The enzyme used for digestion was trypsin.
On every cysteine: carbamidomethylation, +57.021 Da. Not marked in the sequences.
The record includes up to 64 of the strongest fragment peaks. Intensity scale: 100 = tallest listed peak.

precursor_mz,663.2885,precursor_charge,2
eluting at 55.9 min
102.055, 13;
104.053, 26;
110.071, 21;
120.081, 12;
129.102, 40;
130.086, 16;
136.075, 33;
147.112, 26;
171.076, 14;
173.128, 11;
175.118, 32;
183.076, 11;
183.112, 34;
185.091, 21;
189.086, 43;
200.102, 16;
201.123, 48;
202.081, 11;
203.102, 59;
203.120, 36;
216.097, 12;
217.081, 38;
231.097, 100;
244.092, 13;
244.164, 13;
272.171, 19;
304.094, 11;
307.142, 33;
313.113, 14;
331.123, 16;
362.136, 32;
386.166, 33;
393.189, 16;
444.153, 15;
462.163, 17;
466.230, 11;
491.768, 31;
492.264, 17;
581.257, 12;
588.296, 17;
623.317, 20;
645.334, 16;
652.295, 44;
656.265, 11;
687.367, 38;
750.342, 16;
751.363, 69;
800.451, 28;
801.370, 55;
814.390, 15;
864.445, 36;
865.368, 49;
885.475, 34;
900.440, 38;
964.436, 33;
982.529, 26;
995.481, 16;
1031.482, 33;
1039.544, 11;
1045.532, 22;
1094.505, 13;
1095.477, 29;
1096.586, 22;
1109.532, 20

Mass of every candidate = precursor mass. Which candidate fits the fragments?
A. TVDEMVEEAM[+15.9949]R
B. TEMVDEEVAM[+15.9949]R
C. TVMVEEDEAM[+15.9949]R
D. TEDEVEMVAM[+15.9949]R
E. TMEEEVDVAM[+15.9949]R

Option B: TEMVDEEVAM[+15.9949]R.

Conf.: very high, 99%
Peak annotations: 175.118 (y1); 393.189 (y3); 750.342 (y6); 865.368 (y7); 964.436 (y8); 1095.477 (y9); 231.097 (b2); 362.136 (b3); 801.370 (y7-CH4SO); 900.440 (y8-CH4SO); 1031.482 (y9-CH4SO); 203.102 (a2); 102.055 (Imm-E); 104.053 (Imm-M)